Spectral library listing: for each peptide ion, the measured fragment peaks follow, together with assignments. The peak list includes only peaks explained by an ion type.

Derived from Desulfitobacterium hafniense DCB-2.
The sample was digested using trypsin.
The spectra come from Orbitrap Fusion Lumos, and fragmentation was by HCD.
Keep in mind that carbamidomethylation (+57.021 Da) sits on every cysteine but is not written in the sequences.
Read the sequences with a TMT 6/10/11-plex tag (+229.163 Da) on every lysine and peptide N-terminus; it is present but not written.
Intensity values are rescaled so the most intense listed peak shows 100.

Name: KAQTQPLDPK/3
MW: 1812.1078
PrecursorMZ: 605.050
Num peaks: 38
183.151 4 internal-PL-28
211.146 2 internal-PL
230.173 18 whole tag
237.171 1 y2^2+
294.221 2 b1^2+
326.175 5 internal-PLD
329.740 3 b2^2+
376.280 10 y1
393.770 12 b3^2+
435.290 3 b4-18^2+
444.295 10 b4^2+
473.334 100 y2
499.320 3 b5-18^2+
508.325 24 b5^2+
556.853 1 b6^2+
559.440 2 a1
587.436 6 b1
588.363 6 y3
599.377 2 prec-17^3+
613.395 2 b7^2+
613.897 2 b7^2+ 13C
630.478 1 a2
658.474 3 b2
662.397 3 b8-17^2+
662.897 3 b8-17^2+ 13C
670.909 8 b8^2+
671.411 12 b8^2+ 13C
701.451 2 y4
758.539 2 a3
786.534 5 b3
798.502 10 y5
859.588 2 a4
887.583 4 b4
909.538 1 y6-17
987.648 3 a5
1015.643 7 b5
1340.810 3 b8
1341.813 3 b8 13C
P(correct): 99%

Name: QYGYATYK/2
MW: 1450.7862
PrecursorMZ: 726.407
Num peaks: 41
136.077 14 imm(Y)
173.094 1 internal-AT
193.099 3 internal-YG-28
221.094 3 internal-YG
230.172 100 whole tag
292.132 3 internal-GYA
318.148 2 internal-YAT-18
330.237 40 a1
336.159 1 internal-YAT
358.233 59 b1
376.280 30 y1
384.159 5 internal-YGY
393.181 2 internal-GYAT
455.197 1 internal-YGYA
493.303 14 a2
521.298 20 b2
539.345 26 y2
550.325 2 a3
561.293 2 b3-17
578.320 33 b3
622.383 2 y3-18
640.394 26 y3
693.421 2 y4-18
711.431 21 y4
713.389 29 a4
717.896 2 prec-17^2+
724.359 2 b4-17
741.385 34 b4
784.427 6 a5
795.396 2 b5-17
812.422 26 b5
874.496 8 y5
885.476 5 a6
895.460 5 b6-18
896.452 1 b6-17
913.471 14 b6
931.518 20 y6
1048.542 3 a7
1058.525 3 b7-18
1076.541 4 b7
1094.581 20 y7
P(correct): 99%

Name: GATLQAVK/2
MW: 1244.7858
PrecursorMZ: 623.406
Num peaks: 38
101.072 2 imm(Q)
187.146 2 internal-TL-28
200.105 4 internal-QA
215.141 2 internal-TL
230.172 100 whole tag
242.152 5 internal-LQ
259.199 7 a1
287.194 22 b1
299.174 2 internal-QAV
313.190 3 internal-LQA
325.190 2 internal-TLQ-18
330.237 21 a2
343.201 3 internal-TLQ
358.232 28 b2
376.279 43 y1
414.238 2 internal-ATLQ
431.286 16 a3
441.270 6 b3-18
459.281 51 b3
475.349 22 y2
544.371 15 a4
546.387 25 y3
554.355 5 b4-18
572.366 39 b4
614.893 2 prec-17^2+
656.436 3 y4-18
657.419 7 y4-17
672.430 15 a5
674.446 15 y4
682.416 2 b5-18
700.425 61 b5
743.468 8 a6
771.463 42 b6
787.531 10 y5
842.536 5 a7
870.532 17 b7
888.580 4 y6
959.617 3 y7
P(correct): 99%

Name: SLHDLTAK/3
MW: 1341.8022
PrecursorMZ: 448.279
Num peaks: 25
110.073 63 imm(H)
201.126 11 internal-DL-28
229.121 1 internal-DL
230.173 21 whole tag
253.097 8 internal-HD
284.181 60 b3^2+
289.211 4 a1
317.207 31 b1
332.690 2 b4-18^2+
341.695 100 b4^2+
366.183 1 internal-LHD
376.282 31 y1
398.238 2 b5^2+
402.298 20 a2
412.282 5 b2-18
430.293 98 b2
439.757 3 b6-18^2+
530.359 3 y3-18
539.359 4 a3
548.369 40 y3
567.355 7 b3
643.445 1 y4-18
661.455 9 y4
682.383 15 b4
776.483 5 y5
P(correct): 99%

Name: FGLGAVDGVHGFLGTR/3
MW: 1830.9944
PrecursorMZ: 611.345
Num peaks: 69
110.072 67 imm(H)
112.088 1 imm(R-17)
120.082 3 imm(F)
143.119 2 internal-GL-28
158.094 7 y1-17
159.078 2 internal-GT
167.094 3 internal-HG-28
171.114 2 internal-GL
175.121 15 y1
177.104 2 internal-GF-28
195.089 12 internal-HG
205.099 3 internal-GF
215.105 7 internal-VD
228.136 2 internal-GLG
230.172 14 whole tag
237.137 2 internal-VH
259.142 4 y2-17
272.127 3 internal-VDG
276.169 2 y2
294.159 4 internal-GVH
299.174 2 internal-GLGA
316.165 7 y3-17
318.184 2 internal-GFL
333.191 9 y3
342.159 8 internal-HGF
349.247 4 a1
351.181 2 internal-GVHG
377.242 10 b1
385.213 3 y7-18^2+
394.218 37 y7^2+
429.250 4 y4-17
434.265 15 b2
446.276 10 y4
455.245 5 internal-HGFL
472.263 5 y9^2+
519.354 8 a3
529.777 2 y10^2+
547.349 15 b3
576.319 1 y5-17
591.833 3 b10^2+
593.346 18 y5
604.372 49 b4
620.343 4 b11^2+
620.845 5 b11^2+ 13C
632.357 2 y6-18
633.342 2 y6-17
647.414 19 a5
650.367 100 y6
675.409 65 b5
693.877 2 b12^2+
694.380 2 b12^2+ 13C
746.483 4 a6
769.415 2 y7-18
770.402 4 y7-17
774.478 12 b6
787.427 45 y7
886.496 3 y8
889.505 38 b7
926.496 1 y9-17
943.518 13 y9
946.527 56 b8
1017.601 16 a9
1041.529 1 y10-17
1045.597 19 b9
1058.546 14 y10
1157.615 3 y11
1158.619 3 y11 13C
1285.672 3 y13
1286.675 5 y13 13C
P(correct): 99%